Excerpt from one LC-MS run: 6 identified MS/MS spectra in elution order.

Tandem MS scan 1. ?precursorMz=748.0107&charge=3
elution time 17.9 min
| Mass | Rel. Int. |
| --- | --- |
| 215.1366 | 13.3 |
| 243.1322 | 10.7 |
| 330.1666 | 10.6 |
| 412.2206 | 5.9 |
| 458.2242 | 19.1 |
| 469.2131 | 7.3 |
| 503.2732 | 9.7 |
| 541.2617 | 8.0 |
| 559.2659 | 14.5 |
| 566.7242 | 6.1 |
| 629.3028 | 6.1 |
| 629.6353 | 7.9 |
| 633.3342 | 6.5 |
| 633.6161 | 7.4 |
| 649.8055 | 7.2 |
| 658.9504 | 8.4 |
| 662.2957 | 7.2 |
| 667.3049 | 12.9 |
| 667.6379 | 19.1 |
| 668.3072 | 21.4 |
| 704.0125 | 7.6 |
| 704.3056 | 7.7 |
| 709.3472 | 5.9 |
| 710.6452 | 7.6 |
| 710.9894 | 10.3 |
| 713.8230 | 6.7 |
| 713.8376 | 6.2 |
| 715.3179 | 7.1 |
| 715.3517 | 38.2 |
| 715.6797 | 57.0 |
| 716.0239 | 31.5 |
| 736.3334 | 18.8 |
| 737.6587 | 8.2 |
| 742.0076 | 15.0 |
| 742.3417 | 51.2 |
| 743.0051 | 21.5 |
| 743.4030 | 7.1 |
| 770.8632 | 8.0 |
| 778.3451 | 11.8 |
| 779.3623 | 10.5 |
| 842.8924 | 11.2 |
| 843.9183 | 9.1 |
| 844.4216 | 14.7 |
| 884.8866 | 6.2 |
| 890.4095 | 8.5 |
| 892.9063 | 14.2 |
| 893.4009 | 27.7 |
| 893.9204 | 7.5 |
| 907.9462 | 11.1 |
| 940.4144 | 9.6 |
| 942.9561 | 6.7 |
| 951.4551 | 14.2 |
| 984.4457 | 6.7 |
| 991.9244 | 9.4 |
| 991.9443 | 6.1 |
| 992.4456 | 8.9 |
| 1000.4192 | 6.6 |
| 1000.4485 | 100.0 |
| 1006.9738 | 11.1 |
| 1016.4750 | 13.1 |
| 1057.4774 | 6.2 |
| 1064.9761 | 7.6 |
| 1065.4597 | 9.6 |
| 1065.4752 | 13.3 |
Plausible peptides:
1. IESQTQEEVRDS[Phospho]KENIEK 90%
Elemental formula: C88H149N26O40P; Intensity explained: 61%; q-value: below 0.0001
Explained peaks: 1000.4485 = y(16) 2+, 715.6797 = p-H3PO4 3+ iso1, 742.3417 = p-NH3 3+, 715.3517 = p-H3PO4 3+, 893.4009 = y(14) 2+ iso1, 458.2242 = b(4), 667.6379 = y(16) 3+ iso1, 742.0076 = p-H2O 3+, 844.4216 = y(14)-H3PO4 2+ iso1, 559.2659 = b(5), 892.9063 = y(14) 2+, 951.4551 = y(16)-H3PO4 2+, 215.1366 = a(2), 1065.4752 = y(17) 2+ iso1, 667.3049 = y(16) 3+, 778.3451 = y(12) 2+, 907.9462 = y(15)-H3PO4 2+, 243.1322 = b(2), 330.1666 = b(3), 503.2732 = y(4), 843.9183 = y(14)-H3PO4 2+, 992.4456 = y(16)-NH3 2+ iso1, 541.2617 = b(5)-H2O, 1064.9761 = y(17) 2+, 649.8055 = b(11)-NH3 2+, 743.4030 = y(6)-NH3, 713.8376 = y(11) 2+, 991.9443 = y(16)-NH3 2+

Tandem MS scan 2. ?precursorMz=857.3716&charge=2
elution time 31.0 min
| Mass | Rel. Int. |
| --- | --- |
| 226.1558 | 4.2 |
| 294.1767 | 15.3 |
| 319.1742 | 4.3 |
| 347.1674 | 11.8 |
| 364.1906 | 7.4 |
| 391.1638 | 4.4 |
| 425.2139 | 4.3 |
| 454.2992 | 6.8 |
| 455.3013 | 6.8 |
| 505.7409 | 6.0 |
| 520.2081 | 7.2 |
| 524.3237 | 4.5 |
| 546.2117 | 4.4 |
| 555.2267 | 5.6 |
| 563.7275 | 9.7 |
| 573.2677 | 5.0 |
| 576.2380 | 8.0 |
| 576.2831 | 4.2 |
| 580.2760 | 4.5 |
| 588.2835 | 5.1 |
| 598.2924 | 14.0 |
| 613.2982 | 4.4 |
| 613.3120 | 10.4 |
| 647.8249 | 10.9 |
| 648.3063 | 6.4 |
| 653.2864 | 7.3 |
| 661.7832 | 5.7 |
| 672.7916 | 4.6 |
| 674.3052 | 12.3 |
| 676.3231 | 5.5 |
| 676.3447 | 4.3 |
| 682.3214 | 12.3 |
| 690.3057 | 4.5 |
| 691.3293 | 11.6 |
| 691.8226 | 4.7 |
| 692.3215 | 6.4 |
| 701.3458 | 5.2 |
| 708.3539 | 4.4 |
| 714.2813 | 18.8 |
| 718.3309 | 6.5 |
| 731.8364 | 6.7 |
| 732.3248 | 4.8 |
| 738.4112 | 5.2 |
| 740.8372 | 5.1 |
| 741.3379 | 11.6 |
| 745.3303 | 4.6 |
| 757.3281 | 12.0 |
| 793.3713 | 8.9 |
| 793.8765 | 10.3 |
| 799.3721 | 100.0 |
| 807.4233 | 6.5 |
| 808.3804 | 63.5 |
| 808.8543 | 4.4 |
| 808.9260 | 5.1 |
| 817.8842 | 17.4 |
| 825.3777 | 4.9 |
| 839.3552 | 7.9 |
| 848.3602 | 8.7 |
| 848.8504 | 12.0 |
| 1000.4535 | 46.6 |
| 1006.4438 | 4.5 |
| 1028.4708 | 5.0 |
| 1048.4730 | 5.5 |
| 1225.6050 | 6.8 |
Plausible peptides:
1. YASS[Phospho]PKPNNSYMFK 85%
2. YAS[Phospho]SPKPNNSYMFK 10%
Too few site-determining ions to place the modification firmly.
Elemental formula: C74H109N18O25PS; Intensity explained: 39%
Explained peaks (top candidate): 808.3804 = p-H3PO4 2+, 1000.4535 = y(8), 714.2813 = b(6), 294.1767 = y(2), 848.8504 = p-NH3 2+, 691.3293 = y(12)-H3PO4 2+, 647.8249 = y(11)-H3PO4 2+, 613.3120 = y(10) 2+, 563.7275 = b(10) 2+, 848.3602 = p-H2O 2+, 576.2380 = internal PNNSY, 520.2081 = b(9) 2+, 1225.6050 = y(10), 661.7832 = b(12)-H3PO4 2+, 555.2267 = b(10)-NH3 2+, 588.2835 = y(4), 1028.4708 = b(10)-H3PO4, 391.1638 = b(4)-H3PO4, 425.2139 = y(3)

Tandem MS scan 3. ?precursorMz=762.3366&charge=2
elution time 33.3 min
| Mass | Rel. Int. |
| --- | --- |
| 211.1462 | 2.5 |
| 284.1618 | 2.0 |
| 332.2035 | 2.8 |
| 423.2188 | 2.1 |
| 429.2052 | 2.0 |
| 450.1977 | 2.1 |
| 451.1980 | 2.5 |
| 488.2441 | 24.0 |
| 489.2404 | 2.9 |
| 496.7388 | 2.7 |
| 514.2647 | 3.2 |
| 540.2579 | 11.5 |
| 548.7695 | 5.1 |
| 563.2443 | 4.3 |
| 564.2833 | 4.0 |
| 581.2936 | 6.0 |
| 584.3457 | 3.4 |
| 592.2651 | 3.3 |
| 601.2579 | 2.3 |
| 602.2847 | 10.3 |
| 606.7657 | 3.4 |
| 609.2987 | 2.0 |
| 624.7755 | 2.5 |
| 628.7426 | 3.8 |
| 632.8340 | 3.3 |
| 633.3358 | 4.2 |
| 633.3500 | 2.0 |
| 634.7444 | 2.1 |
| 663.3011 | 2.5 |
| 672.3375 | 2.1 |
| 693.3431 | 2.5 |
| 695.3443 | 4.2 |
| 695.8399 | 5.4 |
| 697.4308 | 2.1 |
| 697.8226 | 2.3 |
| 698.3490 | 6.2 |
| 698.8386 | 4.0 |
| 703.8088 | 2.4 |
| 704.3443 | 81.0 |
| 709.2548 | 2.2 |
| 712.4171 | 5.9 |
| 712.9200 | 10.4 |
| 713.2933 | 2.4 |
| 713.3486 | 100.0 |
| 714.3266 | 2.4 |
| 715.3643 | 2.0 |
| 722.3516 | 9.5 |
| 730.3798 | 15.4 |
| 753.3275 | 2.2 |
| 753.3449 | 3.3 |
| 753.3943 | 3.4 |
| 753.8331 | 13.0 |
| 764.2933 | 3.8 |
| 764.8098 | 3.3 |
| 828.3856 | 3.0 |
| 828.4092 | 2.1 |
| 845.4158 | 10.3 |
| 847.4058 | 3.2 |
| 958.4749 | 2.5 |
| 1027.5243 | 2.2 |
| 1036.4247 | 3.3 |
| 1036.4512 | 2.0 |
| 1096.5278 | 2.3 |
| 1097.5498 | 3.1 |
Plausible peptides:
1. [Gln->pyro-Glu]-QSLSS[Phospho]IDKNPSER 95%
Elemental formula: C59H99N18O27P; Intensity explained: 47%; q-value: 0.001
Explained peaks: 713.3486 = p-H3PO4 2+, 488.2441 = y(4), 730.3798 = y(6), 753.8331 = p-NH3 2+, 845.4158 = y(7), 602.2847 = y(5), 581.2936 = b(6)-H3PO4, 563.2443 = y(9) 2+, 606.7657 = y(10) 2+, 1036.4247 = b(9), 514.2647 = y(9)-H3PO4 2+, 828.3856 = y(7)-NH3, 958.4749 = y(8), 663.3011 = y(11) 2+, 697.8226 = y(12)-H2O 2+, 753.3275 = p-H2O 2+, 1027.5243 = y(9)-H3PO4, 284.1618 = a(3)

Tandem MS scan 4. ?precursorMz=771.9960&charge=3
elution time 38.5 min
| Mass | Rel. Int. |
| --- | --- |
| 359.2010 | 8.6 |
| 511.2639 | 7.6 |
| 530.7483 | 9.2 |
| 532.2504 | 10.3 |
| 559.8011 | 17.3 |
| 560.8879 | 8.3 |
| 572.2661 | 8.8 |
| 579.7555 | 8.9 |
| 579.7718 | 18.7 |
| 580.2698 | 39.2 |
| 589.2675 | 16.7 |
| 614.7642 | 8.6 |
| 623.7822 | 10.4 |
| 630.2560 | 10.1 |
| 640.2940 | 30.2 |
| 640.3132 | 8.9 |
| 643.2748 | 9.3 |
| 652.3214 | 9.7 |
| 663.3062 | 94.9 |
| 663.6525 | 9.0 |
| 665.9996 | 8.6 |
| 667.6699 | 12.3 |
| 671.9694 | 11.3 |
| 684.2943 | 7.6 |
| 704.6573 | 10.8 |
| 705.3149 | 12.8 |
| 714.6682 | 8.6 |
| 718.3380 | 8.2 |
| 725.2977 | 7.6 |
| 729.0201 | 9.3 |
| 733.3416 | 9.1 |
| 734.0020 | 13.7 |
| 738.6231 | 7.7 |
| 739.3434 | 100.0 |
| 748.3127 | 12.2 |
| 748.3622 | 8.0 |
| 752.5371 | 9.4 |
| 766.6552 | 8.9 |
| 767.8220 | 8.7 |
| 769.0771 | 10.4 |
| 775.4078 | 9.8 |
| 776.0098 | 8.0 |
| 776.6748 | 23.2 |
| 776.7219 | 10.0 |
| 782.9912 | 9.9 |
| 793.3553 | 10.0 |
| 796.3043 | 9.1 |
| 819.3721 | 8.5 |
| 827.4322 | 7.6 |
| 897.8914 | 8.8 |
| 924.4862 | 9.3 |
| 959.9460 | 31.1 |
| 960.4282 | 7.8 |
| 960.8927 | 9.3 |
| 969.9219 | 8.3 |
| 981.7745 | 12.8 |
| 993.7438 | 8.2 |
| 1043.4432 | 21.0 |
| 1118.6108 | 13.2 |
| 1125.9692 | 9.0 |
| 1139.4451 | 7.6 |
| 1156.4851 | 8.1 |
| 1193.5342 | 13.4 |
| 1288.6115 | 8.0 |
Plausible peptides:
1. DLS[Phospho]PPDNHLSPQNDDALETR 85%
Elemental formula: C92H145N28O40P; Intensity explained: 22%; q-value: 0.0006
Explained peaks: 739.3434 = p-H3PO4 3+, 959.9460 = y(17) 2+, 1043.4432 = y(18) 2+, 579.7718 = y(10) 2+, 748.3127 = b(13) 2+, 748.3622 = y(13) 2+, 1139.4451 = b(10)-NH3

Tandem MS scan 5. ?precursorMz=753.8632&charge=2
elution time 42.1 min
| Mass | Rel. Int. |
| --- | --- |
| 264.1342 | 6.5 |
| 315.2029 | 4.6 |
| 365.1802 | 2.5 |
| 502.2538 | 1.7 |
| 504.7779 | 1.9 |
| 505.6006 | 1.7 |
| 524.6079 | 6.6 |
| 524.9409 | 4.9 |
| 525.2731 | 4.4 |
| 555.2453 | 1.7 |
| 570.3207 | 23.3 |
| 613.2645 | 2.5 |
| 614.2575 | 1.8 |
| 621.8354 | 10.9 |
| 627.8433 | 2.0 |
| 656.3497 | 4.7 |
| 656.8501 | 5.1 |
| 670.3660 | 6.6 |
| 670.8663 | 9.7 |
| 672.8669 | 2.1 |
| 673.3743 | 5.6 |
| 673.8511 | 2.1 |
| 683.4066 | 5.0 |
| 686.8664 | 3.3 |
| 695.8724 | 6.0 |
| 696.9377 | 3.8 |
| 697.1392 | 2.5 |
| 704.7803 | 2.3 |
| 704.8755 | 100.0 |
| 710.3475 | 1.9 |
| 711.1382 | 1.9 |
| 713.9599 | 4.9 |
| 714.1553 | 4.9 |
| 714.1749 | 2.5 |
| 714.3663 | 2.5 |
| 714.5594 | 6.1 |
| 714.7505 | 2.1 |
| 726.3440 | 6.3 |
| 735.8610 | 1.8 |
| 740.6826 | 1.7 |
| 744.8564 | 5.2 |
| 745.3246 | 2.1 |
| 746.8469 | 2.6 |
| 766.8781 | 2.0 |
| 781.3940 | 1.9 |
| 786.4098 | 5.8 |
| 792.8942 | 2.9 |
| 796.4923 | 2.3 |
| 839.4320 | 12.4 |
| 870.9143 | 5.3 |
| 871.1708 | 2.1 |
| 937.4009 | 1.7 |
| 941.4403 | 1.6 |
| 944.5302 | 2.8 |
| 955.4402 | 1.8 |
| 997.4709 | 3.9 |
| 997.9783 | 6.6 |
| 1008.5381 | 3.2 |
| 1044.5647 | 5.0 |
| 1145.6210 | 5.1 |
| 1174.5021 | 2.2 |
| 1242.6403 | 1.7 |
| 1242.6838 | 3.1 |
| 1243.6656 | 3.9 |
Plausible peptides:
1. S[Phospho]PPTTM[Oxidation]LLPASPAK 99%
Elemental formula: C63H108N15O23PS; Intensity explained: 60%; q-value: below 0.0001
Explained peaks: 704.8755 = p-H3PO4 2+, 570.3207 = y(6), 839.4320 = b(8)-H3PO4, 621.8354 = y(12) 2+, 670.8663 = y(13) 2+ iso1, 670.3660 = y(13) 2+, 264.1342 = b(3)-H3PO4, 726.3440 = b(7)-H3PO4, 744.8564 = p-H2O 2+, 1145.6210 = y(11), 1044.5647 = y(10), 683.4066 = y(7), 315.2029 = y(3), 1242.6838 = y(12), 365.1802 = b(4)-H3PO4, 613.2645 = b(6)-H3PO4, 796.4923 = y(8), 1174.5021 = b(11)-H2O, 937.4009 = b(8)

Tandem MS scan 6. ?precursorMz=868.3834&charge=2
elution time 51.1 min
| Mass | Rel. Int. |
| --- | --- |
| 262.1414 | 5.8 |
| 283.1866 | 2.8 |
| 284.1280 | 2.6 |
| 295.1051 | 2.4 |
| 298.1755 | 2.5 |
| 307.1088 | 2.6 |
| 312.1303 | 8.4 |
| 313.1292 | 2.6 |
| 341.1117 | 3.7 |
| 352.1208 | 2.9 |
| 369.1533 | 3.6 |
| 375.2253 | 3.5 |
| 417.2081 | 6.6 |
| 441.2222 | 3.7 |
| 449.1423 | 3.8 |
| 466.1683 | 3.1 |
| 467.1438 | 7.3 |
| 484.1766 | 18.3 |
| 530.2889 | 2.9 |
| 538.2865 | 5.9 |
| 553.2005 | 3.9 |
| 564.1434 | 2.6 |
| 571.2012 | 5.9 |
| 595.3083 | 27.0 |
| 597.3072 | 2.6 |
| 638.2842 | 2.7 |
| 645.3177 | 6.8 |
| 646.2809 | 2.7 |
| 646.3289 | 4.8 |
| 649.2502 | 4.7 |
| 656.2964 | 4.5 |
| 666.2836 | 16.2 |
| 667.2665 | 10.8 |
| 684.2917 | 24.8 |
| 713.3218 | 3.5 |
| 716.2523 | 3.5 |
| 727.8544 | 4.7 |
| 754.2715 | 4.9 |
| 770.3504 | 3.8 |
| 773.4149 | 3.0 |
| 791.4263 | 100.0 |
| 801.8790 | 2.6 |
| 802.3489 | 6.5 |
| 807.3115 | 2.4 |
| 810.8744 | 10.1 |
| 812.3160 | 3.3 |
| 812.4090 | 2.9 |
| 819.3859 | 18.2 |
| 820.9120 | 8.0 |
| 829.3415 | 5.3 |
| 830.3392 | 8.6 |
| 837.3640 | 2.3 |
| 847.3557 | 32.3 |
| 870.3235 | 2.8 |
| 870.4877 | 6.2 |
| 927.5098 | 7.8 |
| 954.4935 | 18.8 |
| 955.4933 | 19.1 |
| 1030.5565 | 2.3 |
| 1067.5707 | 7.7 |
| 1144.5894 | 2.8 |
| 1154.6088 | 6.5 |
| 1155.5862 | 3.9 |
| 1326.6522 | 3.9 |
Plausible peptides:
1. GS[Phospho]GQGDSLYPVGYLDK 99%
Elemental formula: C73H111N18O29P; Intensity explained: 61%; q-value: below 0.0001
Explained peaks: 791.4263 = y(7), 847.3557 = b(9)-H3PO4, 595.3083 = y(5), 684.2917 = b(8)-H3PO4, 955.4933 = y(8) iso1, 954.4935 = y(8), 484.1766 = b(6)-H3PO4, 819.3859 = p-H3PO4 2+, 312.1303 = b(4)-H3PO4, 1067.5707 = y(9), 1154.6088 = y(10), 571.2012 = b(7)-H3PO4, 538.2865 = y(4), 262.1414 = y(2), 727.8544 = y(13) 2+, 1326.6522 = y(12), 369.1533 = b(5)-H3PO4, 375.2253 = y(3), 773.4149 = y(7)-H2O, 564.1434 = b(6)-H2O

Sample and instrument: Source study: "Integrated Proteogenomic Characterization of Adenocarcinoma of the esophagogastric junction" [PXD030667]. Sample organism: Homo sapiens. For digestion, trypsin was used. Instrument | autoflex.